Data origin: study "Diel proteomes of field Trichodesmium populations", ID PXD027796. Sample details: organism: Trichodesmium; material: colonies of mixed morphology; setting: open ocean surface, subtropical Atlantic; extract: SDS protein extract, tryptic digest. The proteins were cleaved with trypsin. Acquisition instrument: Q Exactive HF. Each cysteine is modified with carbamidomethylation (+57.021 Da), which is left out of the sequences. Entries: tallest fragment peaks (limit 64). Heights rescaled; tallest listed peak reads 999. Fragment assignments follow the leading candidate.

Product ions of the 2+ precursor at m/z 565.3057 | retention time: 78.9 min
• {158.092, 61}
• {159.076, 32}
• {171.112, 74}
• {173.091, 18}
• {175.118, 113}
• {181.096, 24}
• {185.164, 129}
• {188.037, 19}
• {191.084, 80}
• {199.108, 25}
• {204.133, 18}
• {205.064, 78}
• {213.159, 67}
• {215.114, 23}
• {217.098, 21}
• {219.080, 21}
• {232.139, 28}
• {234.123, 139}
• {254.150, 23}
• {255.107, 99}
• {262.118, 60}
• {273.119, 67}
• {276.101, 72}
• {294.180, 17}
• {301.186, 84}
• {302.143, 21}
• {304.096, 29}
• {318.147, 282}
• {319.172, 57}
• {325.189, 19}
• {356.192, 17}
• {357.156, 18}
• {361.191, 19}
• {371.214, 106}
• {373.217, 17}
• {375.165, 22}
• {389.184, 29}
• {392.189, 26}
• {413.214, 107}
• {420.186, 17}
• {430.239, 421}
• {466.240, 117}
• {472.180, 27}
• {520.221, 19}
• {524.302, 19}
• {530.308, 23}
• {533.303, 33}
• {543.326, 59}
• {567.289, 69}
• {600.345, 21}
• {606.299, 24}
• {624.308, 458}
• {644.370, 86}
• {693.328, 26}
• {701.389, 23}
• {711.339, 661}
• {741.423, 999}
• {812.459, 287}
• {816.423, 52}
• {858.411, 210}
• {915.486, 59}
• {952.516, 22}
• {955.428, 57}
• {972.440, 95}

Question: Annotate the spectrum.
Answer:
| m/z | ion |
|---|---|
| 175.12 | y(1) +R |
| 430.24 | y(4) +PSA |
| 543.33 | y(5) +I |
| 644.37 | y(6) +T |
| 741.42 | y(7) +P |
| 371.21 | y(7)^2 |
| 812.46 | y(8) +A |
| 171.11 | b(2) +LG |
| 318.15 | b(3) +M(ox) |
| 389.18 | b(4) +A |
| 158.09 | y(1)-NH3 |
| 413.21 | y(4)-NH3 |
| 952.52 | y(10)-CH4SO |
| 254.15 | b(3)-CH4SO |
| 325.19 | b(4)-CH4SO |
| 361.19 | a(4) |
| 533.30 | precursor-CH4SO^2 |
| 159.08 | int. SA |
| 181.10 | int. PT-H2O |
| 191.08 | int. M(ox)A-CO |
| 199.11 | int. PT |
| 205.06 | int. GM(ox) |
| 219.08 | int. M(ox)A |
| 276.10 | int. GM(ox)A |

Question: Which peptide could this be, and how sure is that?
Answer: LGM(ox)APTIPSAR
Estimated confidence: high

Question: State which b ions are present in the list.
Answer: b2, b3 and b4.

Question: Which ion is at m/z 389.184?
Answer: The ion b(4) gives the peak at m/z 389.184; it corresponds to the first 4 residues (LGMA), charge 1+.

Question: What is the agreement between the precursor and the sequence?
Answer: The m/z calculates to 565.3053, so the error is +0.6 ppm.

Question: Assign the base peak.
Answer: m/z 741.423 is y(7): the last 7 residues (PTIPSAR), charge 1+.